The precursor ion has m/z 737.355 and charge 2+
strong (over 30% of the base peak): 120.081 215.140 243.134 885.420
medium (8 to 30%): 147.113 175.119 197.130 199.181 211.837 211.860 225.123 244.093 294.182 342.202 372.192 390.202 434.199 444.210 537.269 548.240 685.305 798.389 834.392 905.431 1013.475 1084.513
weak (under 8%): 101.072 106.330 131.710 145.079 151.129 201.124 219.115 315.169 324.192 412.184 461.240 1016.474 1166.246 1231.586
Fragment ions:
175.119,y1+
434.199,y4+
548.240,y5+
685.305,y6+
798.389,y7+
885.420,y8+
1013.475,y9+
1084.513,y10+
1231.586,y11+
243.134,b2+
390.202,b3+
461.240,b4+
225.123,b2-H2O+
372.192,b3-H2O+
215.140,a2+
201.124,int(SI)
219.115,int(FA)
101.072,Imm-Q
120.081,Imm-F
Top hit: ELFAQSIHNGSDR (99%)
Calculated mass: 1472.7008 Da | Matched intensity: 69% | Precursor neutral mass: 1472.695 Da

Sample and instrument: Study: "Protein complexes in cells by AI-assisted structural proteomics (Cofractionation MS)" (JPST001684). The analysed material came from Bacillus subtilis subsp. subtilis str. 168. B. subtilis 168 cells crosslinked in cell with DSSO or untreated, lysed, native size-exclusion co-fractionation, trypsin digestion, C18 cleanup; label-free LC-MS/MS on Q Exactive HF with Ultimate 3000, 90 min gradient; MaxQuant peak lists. Sample details: strain: 168. Proteins were cut into peptides with trypsin.